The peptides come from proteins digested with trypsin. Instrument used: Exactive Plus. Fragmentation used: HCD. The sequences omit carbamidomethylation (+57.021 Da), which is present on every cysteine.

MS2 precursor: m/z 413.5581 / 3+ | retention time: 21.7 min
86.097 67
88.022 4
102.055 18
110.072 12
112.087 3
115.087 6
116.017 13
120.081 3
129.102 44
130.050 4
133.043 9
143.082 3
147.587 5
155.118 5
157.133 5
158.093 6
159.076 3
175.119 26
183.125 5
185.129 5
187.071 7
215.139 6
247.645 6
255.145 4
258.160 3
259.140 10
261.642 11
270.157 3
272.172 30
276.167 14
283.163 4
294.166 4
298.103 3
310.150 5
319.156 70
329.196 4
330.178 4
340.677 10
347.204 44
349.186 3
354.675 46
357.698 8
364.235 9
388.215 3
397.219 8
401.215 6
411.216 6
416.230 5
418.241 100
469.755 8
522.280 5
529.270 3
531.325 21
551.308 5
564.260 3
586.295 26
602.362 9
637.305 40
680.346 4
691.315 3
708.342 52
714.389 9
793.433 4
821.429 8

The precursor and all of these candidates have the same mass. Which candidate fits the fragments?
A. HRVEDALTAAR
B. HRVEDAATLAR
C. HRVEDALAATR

(C)
The counts of b and y ions that match are 15 for A, 12 for B and 17 for C.

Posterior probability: 99%
Annotated peaks: 175.119 (y1), 276.167 (y2), 347.204 (y3), 418.241 (y4), 531.325 (y5), 602.362 (y6), 551.308 (y10^2), 294.166 (b2), 147.587 (b2^2), 522.280 (b4), 261.642 (b4^2), 637.305 (b5), 319.156 (b5^2), 708.342 (b6), 354.675 (b6^2), 821.429 (b7), 411.216 (b7^2), 158.093 (y1-NH3), 258.160 (y2-H2O), 259.140 (y2-NH3), 329.196 (y3-H2O), 330.178 (y3-NH3), 401.215 (y4-NH3), 310.150 (b5-H2O^2), 691.315 (b6-NH3), 680.346 (a6), 793.433 (a7), 115.087 (internal AA-CO), 143.082 (internal AA), 157.133 (internal AL-CO), 159.076 (internal DA-CO), 185.129 (internal AL), 187.071 (internal DA), 86.097 (imm L/I), 102.055 (imm E), 110.072 (imm H), 112.087 (imm R-NH3)